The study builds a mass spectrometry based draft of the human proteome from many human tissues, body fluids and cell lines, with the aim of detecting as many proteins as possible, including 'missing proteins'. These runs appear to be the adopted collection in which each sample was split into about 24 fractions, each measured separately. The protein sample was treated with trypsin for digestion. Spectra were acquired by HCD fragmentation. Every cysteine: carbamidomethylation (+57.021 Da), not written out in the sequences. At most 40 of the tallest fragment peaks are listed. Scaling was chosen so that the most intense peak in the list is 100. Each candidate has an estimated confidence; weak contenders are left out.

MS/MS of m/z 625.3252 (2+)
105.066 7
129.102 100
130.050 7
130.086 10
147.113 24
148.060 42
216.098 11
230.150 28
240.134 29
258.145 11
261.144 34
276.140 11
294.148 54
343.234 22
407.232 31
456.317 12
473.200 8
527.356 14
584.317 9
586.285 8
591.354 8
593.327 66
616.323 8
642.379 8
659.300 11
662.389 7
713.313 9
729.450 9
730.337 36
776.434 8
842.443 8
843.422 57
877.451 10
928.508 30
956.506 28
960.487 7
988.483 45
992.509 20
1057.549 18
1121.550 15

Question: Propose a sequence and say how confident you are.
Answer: KETDNAAIIM(ox)K, firm

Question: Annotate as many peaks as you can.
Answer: 129.102 y1-H2O, 130.086 y1-NH3, 147.113 y1, 230.150 a2, 240.134 b2-H2O, 258.145 b2, 276.140 y2-H2O, 294.148 y2, 343.234 y3-CH4SO, 407.232 y3, 456.317 y4-CH4SO, 527.356 y5-CH4SO, 591.354 y5, 593.327 precursor-CH4SO²⁺, 616.323 precursor-H2O²⁺, 659.300 b6, 662.389 y6, 713.313 b7-NH3, 730.337 b7, 776.434 y7, 843.422 b8, 928.508 a9, 956.506 b9, 992.509 y9, 1057.549 y10-CH4SO, 1121.550 y10

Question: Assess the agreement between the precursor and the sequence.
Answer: By calculation the m/z is 625.3265, which means an error of -2.0 ppm.

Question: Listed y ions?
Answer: y1, y2, y3, y5, y6, y7, y9 and y10.

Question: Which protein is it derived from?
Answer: Glia maturation factor gamma (GMFG, O60234), residues 25 to 35.